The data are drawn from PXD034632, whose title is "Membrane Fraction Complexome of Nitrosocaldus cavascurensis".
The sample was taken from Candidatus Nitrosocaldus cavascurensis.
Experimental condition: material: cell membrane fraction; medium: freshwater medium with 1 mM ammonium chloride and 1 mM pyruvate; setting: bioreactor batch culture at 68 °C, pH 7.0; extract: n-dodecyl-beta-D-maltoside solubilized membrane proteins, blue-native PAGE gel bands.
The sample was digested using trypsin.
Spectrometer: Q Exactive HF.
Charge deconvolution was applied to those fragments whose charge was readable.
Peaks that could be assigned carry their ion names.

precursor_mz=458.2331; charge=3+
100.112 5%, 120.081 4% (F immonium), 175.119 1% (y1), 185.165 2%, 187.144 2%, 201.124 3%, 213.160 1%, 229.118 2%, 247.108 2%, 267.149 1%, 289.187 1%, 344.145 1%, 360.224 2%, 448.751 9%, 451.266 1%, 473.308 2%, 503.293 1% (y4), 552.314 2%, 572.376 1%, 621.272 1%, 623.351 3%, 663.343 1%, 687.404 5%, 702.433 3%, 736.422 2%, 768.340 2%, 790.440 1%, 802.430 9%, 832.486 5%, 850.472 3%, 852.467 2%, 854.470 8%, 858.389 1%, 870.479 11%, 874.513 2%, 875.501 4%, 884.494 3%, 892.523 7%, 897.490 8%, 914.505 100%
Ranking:
* NDLPDAFPEKAR (60%)
* something unlisted (40%)